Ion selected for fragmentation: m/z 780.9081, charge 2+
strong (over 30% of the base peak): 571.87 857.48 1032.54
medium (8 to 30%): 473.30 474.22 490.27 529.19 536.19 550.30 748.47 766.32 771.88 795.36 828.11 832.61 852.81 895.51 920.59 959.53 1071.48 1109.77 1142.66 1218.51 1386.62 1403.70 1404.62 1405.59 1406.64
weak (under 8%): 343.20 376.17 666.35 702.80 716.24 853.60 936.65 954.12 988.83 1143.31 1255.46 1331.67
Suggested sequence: (+229.16)-LGEHEFEALMR
How sure: 0.99
Mods: a TMT 6/10/11-plex tag on the N-terminus
Formula: C66[13C]4H110N17[15N]O20S
Precursor error: +3.0 ppm
Intensity explained: 50%
From protein: Beta-adducin (ADD2, P35612)
Ions assigned: b1 343.20 | y4-NH3 473.30 | y4-NH3 isotope 474.22 | y4 490.27 | b3 529.19 | b7 2+ 536.19 | b8 2+ 571.87 | b4 666.35 | y6 766.32 | precursor-H2O 2+ 771.88 | b5 795.36 | y7 895.51 | y8 1032.54 | b7 1071.48 | b8 1142.66 | y10 1218.51 | b9 1255.46 | b10 1386.62

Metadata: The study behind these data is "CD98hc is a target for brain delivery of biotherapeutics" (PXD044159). The sample under study is from Homo sapiens. The enzyme used for digestion was trypsin. Fragmentation by CID; spectra measured on Orbitrap Fusion. Low-resolution MS/MS; allow 0.5 m/z on fragment masses.